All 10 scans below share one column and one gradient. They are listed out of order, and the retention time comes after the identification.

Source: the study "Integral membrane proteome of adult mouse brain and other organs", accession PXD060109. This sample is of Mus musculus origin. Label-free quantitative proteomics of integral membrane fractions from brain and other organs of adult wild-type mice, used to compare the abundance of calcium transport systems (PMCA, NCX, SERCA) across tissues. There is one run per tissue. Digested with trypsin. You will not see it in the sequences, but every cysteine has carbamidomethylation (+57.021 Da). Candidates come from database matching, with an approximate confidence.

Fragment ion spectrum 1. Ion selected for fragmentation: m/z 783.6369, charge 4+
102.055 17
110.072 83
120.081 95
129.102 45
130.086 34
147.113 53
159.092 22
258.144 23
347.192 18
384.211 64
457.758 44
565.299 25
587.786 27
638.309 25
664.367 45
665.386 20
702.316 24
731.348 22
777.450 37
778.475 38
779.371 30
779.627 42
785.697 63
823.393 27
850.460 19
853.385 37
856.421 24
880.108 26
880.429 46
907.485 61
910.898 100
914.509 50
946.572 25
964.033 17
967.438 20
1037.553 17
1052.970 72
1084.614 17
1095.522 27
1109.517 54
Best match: RLRPEDMFETWEDDLNGIHIVAFAEK (secure, 99%)
Ions assigned: y1 147.113; y3 347.192; y5 565.299; y6 664.367; y7 777.450; y8 914.509; y8^2+ 457.758; y10 1084.614; b6^2+ 384.211; b9^2+ 587.786; b10^2+ 638.309; b11^2+ 731.348; b13^2+ 853.385; b14^2+ 910.898; b15^2+ 967.438; b17^2+ 1052.970; b17^3+ 702.316; b18^2+ 1109.517; b19^3+ 785.697; b20^3+ 823.393; b21^3+ 856.421; y1-H2O 129.102; y1-NH3 130.086; y2-H2O 258.144; imm. E 102.055; imm. H 110.072; imm. F 120.081; imm. W 159.092
RT: 137.4 min

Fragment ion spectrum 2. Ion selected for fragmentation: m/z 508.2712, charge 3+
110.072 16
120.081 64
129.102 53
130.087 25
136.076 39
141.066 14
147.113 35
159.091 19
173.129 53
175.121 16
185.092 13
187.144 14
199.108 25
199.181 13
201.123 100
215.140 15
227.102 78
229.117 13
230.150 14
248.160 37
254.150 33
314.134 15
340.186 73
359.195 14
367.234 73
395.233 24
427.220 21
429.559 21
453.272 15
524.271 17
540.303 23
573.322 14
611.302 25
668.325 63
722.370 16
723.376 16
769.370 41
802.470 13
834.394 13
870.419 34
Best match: LSPELLTTGSFETK (secure, 99%)
Ions assigned: y1 147.113; y2 248.160; y4 524.271; y5 611.302; y6 668.325; y7 769.370; y8 870.419; b2 201.123; b4 427.220; b5 540.303; y1-H2O 129.102; y1-NH3 130.087; y2-H2O 230.150; y3-H2O 359.195; a2 173.129; int(SP) 185.092; int(LT-CO) 187.144; int(PE-CO) 199.108; int(LT) 215.140; int(PE) 227.102; int(SPE) 314.134; int(PEL) 340.186; int(PELL) 453.272; imm. F 120.081
RT: 99.7 min

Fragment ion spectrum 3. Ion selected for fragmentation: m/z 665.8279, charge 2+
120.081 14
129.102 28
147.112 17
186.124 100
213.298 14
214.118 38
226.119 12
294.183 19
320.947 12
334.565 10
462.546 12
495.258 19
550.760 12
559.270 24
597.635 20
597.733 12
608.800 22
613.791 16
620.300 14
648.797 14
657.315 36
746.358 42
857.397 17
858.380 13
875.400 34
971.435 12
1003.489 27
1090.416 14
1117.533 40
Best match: NVNKEHNSNFK (secure, 99%)
Ions assigned: y1 147.112; y2 294.183; y4 495.258; y6 746.358; y7 875.400; y8 1003.489; y9 1117.533; y9^2+ 559.270; y10^2+ 608.800; b2 214.118; y1-H2O 129.102; y7-H2O 857.397; y7-NH3 858.380; y9-NH3^2+ 550.760; a2 186.124; p-NH3^2+ 657.315; imm. F 120.081
RT: 15.1 min

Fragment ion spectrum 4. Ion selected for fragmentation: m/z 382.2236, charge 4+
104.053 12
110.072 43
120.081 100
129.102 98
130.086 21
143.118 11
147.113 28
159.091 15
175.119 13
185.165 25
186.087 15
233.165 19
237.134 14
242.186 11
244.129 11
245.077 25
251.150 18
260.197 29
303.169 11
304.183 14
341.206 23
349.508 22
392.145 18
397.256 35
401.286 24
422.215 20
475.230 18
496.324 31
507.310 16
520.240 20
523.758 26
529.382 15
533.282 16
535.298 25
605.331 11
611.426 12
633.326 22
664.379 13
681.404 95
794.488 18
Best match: VLKDEFLGQVHLK (secure, 99%)
Ions assigned: y1 147.113; y2 260.197; y3 397.256; y4 496.324; y6 681.404; y6^2+ 341.206; y7 794.488; y1-H2O 129.102; y1-NH3 130.086; y2-H2O 242.186; y5-NH3^2+ 304.183; y6-NH3 664.379; a2 185.165; int(GQ) 186.087; int(VH) 237.134; int(KD) 244.129; int(DE) 245.077; int(HL) 251.150; int(DEF) 392.145; int(GQVH) 422.215; int(KDEF) 520.240; imm. H 110.072; imm. F 120.081
RT: 85.6 min

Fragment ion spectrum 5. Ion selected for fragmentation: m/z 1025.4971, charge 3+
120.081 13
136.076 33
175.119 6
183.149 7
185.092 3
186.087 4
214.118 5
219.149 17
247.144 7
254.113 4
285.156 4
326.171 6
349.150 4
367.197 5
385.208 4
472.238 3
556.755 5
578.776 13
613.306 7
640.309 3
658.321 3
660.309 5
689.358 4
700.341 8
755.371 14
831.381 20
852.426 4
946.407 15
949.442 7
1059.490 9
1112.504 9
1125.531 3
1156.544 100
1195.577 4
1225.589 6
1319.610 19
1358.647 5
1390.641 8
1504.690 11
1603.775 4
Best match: FVPSSLSWYGAYLVNAYPLDMSQYFR (secure, 99%)
Ions assigned: y1 175.119; y4 613.306; y5 700.341; y6 831.381; y7 946.407; y8 1059.490; y9 1156.544; y9^2+ 578.776; y10 1319.610; y10^2+ 660.309; y11 1390.641; y12 1504.690; b2 247.144; b11 1195.577; b12 1358.647; a2 219.149; int(PS) 185.092; int(NA) 186.087; int(VN) 214.118; int(VNA) 285.156; int(PLD) 326.171; int(NAY) 349.150; int(PSSL) 385.208; int(PSSLS) 472.238; int(PSSLSW) 658.321; imm. F 120.081; imm. Y 136.076
RT: 143.3 min

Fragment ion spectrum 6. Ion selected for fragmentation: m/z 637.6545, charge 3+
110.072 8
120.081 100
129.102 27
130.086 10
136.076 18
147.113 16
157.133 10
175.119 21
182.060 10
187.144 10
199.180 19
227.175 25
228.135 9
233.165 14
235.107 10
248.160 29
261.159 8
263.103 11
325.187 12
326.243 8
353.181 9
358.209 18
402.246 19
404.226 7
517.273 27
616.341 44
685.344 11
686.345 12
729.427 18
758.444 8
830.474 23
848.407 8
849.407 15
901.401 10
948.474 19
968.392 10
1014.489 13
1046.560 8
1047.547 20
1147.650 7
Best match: FDEDEKGFITIVDVQR (secure, 99%)
Ions assigned: y1 175.119; y3 402.246; y4 517.273; y5 616.341; y6 729.427; y7 830.474; y10 1147.650; b2 263.103; b8 968.392; a2 235.107; int(VQ) 228.135; int(FI-CO) 233.165; int(FI) 261.159; imm. F 120.081
RT: 107.8 min

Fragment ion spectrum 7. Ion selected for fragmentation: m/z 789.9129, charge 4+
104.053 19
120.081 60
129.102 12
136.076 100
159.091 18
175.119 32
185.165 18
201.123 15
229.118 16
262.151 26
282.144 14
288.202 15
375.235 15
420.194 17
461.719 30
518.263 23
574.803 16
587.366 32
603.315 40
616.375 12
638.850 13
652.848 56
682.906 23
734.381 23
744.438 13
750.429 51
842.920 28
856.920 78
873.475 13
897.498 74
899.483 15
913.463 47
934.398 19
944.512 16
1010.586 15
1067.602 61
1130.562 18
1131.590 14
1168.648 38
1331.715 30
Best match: NIRPSCHGILGVYGGMIYTGIFYWILR (secure, 99%)
Ions assigned: y1 175.119; y2 288.202; y4 587.366; y5 750.429; y6 897.498; y7 1010.586; y8 1067.602; y9 1168.648; y10 1331.715; b8^2+ 461.719; b9^2+ 518.263; b10^2+ 574.803; b11^2+ 603.315; b12^2+ 652.848; b13^2+ 734.381; b16^2+ 856.920; b17^2+ 913.463; b21^2+ 1130.562; imm. M 104.053; imm. F 120.081; imm. Y 136.076; imm. W 159.091
RT: 144.5 min

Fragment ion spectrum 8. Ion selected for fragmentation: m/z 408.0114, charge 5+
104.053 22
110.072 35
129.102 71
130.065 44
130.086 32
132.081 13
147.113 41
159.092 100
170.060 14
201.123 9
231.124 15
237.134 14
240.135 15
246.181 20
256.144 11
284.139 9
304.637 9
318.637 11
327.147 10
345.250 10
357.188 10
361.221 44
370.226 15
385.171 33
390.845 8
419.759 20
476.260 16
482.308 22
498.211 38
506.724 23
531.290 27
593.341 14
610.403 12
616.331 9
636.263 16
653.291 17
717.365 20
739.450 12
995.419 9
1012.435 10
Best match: KEEEHMIDWVEKHVVK (secure, 99%)
Ions assigned: y1 147.113; y2 246.181; y3 345.250; y4 482.308; y5 610.403; y6 739.450; y6^2+ 370.226; y7^2+ 419.759; b5 653.291; b5^2+ 327.147; b8 1012.435; b8^2+ 506.724; y1-H2O 129.102; y1-NH3 130.086; y6-H2O^2+ 361.221; b2-H2O 240.135; b5-NH3 636.263; b5-NH3^2+ 318.637; b8-NH3 995.419; int(HV) 237.134; imm. M 104.053; imm. H 110.072; imm. W 159.092
RT: 95.7 min

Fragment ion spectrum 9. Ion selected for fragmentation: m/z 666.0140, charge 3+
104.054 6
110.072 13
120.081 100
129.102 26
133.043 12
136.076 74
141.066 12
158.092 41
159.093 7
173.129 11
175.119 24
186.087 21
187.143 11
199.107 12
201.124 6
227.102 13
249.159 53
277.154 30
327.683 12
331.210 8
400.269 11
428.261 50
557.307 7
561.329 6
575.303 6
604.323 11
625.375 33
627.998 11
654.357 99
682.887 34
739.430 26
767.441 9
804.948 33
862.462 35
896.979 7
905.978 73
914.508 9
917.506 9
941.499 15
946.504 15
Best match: NASDMIDKLTLTFNRTR (secure, 99%)
Ions assigned: y1 175.119; y9^2+ 561.329; y10^2+ 625.375; y11^2+ 682.887; y12^2+ 739.430; y13^2+ 804.948; y14^2+ 862.462; y15^2+ 905.978; y15^3+ 604.323; y16^2+ 941.499; y16^3+ 627.998; b2 186.087; y15-H2O^2+ 896.979; a2 158.092; imm. M 104.054; imm. F 120.081
RT: 117.3 min

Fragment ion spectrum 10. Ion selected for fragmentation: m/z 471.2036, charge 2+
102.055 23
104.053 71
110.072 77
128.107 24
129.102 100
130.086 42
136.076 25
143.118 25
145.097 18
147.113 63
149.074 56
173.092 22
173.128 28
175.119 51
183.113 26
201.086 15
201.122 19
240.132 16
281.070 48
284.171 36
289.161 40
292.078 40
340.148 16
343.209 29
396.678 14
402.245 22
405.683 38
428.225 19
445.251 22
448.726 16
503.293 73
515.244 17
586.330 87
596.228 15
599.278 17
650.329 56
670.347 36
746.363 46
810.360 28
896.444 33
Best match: MCM[Oxidation]TLGGR (secure, 99%)
Ions assigned: y1 175.119; y3 289.161; y4 402.245; y5 503.293; y6 650.329; y7 810.360; y7^2+ 405.683; b2 292.078; y6-CH4SO 586.330; y7-CH4SO 746.363; y7-H2O^2+ 396.678; imm. M 104.053
RT: 36.2 min